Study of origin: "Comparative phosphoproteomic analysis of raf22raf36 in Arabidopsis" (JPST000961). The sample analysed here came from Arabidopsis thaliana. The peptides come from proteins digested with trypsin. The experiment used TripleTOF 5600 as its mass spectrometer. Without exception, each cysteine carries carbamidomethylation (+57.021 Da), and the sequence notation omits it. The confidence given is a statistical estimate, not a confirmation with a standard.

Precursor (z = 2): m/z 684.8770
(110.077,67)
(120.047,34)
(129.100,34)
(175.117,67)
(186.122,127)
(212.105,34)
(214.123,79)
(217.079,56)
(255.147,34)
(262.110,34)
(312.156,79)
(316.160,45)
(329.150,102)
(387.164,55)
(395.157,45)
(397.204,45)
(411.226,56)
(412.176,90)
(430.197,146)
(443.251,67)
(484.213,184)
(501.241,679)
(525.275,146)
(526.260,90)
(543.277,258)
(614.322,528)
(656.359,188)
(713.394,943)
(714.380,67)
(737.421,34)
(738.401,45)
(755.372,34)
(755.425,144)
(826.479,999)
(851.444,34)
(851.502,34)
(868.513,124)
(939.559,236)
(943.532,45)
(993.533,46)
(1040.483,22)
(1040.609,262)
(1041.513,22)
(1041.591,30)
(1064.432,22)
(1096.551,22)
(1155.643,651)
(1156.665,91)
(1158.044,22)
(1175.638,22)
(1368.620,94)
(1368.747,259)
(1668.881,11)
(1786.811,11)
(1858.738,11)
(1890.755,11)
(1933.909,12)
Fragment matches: y1 +R (175.117), y4 +PND (501.241), y5 +I (614.322), y6 +V (713.394), y7 +I (826.479), y8 +L (939.559), y9 +T (1040.609), y10 +D (1155.643), b3 +NVD (329.150), b4 +T (430.197), b5 +L (543.277), b6 +I (656.359), b7 +V (755.425), b8 +I (868.513), y3-NH3 (387.164), y4-NH3 (484.213), b4-H2O (412.176), b7-H2O (737.421), b7-NH3 (738.401), a2 (186.122), precursor (1368.747), int PN (212.105), int DTLI (443.251)
Candidate peptides:
#1 NVDTLIVIPNDR (0.99)
Error: -1.0 ppm | Share of listed intensity explained: 80% | Protein match: Cell division protein FtsZ homolog 1, chloroplastic (FTSZ1, Q42545) | Position in protein: 219-230 | Taxon: Arabidopsis thaliana | Precursor neutral mass: 1367.739 Da | Residues the ladder does not order: N1-V2, P9-D11